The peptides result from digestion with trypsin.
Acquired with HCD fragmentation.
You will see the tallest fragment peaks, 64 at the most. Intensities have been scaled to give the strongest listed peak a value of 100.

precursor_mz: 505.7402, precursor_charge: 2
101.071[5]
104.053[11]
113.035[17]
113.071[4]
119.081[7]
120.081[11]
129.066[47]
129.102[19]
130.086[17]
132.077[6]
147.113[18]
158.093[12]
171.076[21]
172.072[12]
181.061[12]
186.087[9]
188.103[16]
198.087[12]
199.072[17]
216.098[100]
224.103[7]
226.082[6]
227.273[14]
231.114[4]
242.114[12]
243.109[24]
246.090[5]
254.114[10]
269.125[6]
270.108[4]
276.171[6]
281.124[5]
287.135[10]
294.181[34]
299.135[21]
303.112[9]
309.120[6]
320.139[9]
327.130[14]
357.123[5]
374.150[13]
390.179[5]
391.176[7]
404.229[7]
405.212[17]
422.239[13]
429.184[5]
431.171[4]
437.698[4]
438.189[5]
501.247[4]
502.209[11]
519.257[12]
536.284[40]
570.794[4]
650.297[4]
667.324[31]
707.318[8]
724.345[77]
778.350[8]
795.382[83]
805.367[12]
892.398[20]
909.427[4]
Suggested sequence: TNAGMNQFK - 99%
Mods: none | Elemental formula: C42H67N13O14S | Monoisotopic mass: 1009.4651 Da | Precursor error: +0.7 ppm | Intensity explained: 77% | Cleavages seen: 8 of 8 | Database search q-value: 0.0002 | Neutral mass: 1009.466 Da | Termini: one end was not made by the enzyme | Order not shown by the fragments: none
Interpreted peaks: 147.11 y(1), 294.18 y(2), 422.24 y(3), 536.28 y(4), 667.32 y(5), 724.35 y(6), 795.38 y(7), 909.43 y(8), 216.10 b(2), 287.14 b(3), 129.10 y(1)-H2O, 130.09 y(1)-NH3, 276.17 y(2)-H2O, 404.23 y(3)-H2O, 405.21 y(3)-NH3, 519.26 y(4)-NH3, 650.30 y(5)-NH3, 707.32 y(6)-NH3, 778.35 y(7)-NH3, 892.40 y(8)-NH3, 198.09 b(2)-H2O, 199.07 b(2)-NH3, 269.13 b(3)-H2O, 270.11 b(3)-NH3, 327.13 b(4)-NH3, 188.10 a(2), 129.07 int. AG, 158.09 int. NA-CO, 186.09 int. NA, 243.11 int. NQ, 246.09 int. MN, 303.11 int. GMN, 374.15 int. MNQ, 390.18 int. NQF, 431.17 int. GMNQ, 101.07 imm. Q, 104.05 imm. M, 120.08 imm. F